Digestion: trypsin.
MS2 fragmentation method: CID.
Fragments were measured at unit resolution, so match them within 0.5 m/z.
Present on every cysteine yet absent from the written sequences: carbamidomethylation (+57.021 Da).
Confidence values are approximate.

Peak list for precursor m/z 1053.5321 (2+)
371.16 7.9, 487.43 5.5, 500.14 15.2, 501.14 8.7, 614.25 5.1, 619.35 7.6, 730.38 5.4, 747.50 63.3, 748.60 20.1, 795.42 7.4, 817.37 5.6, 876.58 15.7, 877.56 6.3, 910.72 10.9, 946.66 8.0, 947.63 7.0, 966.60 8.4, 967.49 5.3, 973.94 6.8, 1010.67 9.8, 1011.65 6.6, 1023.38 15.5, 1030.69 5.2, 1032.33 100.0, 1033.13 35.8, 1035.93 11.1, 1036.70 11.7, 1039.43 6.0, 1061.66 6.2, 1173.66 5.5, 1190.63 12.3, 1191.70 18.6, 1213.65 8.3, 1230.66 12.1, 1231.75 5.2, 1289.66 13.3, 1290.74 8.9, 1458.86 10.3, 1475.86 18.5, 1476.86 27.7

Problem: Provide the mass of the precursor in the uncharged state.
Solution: The calculation (m/z − 1.00728) × 2 returns 2105.050 Da.

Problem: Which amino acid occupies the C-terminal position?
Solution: Lysine, symbol K.

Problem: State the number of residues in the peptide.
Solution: It contains 18 residues.

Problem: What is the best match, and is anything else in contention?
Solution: (carb)-MLTEIGEVENAEPYIRAK
Conf.: 0.85

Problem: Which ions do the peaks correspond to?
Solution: 487.43 (y4) | 747.50 (y6) | 876.58 (y7) | 947.63 (y8) | 1061.66 (y9) | 1190.63 (y10) | 1289.66 (y11) | 1475.86 (y13) | 966.60 (y17 2+) | 817.37 (b7) | 1230.66 (b11) | 1173.66 (y10-NH3) | 1458.86 (y13-NH3) | 371.16 (b3-H2O) | 500.14 (b4-H2O) | 614.25 (b5-NH3) | 1213.65 (b11-NH3) | 748.60 (y6 isotope) | 877.56 (y7 isotope) | 1231.75 (b11 isotope) | 1290.74 (y11 isotope)

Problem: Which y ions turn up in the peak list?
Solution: y4, y6, y7, y8, y9, y10, y11, y13 and y17.